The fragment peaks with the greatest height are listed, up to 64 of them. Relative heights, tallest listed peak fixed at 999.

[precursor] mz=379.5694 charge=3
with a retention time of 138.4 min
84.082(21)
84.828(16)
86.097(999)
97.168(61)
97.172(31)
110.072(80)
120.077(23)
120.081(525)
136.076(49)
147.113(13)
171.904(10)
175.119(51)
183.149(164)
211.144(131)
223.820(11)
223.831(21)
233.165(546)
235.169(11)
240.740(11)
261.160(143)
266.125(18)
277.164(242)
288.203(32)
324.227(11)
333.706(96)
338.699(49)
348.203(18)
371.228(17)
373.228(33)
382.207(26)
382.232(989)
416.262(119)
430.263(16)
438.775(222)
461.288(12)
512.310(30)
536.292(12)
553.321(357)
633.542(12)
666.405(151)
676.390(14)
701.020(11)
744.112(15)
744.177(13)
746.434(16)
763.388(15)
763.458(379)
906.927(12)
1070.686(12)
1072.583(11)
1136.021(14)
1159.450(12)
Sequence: LFLPLHQLR 0.99
Error: -0.2 ppm; Observed mass: 1135.686 Da
Labelled peaks:
  175.119 y1
  288.203 y2
  416.262 y3
  553.321 y4
  277.164 y4++
  666.405 y5
  333.706 y5++
  763.458 y6
  382.232 y6++
  438.775 y7++
  512.310 y8++
  261.160 b2
  536.292 y4-NH3
  746.434 y6-NH3
  430.263 y7-NH3++
  233.165 a2
  183.149 int. LP-CO
  211.144 int. LP
  266.125 int. HQ
  324.227 int. LPL
  348.203 int. PLH
  461.288 int. LPLH
  86.097 immonium L/I
  110.072 immonium H
  120.081 immonium F

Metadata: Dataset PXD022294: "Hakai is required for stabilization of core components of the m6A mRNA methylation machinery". The biological material was derived from Drosophila melanogaster. Recorded for this sample: strain: S2R+; material: cells; genotype: control knockdown (lacZ dsRNA). Cleavage enzyme: trypsin. Fragmentation by HCD; spectra measured on Q Exactive Plus.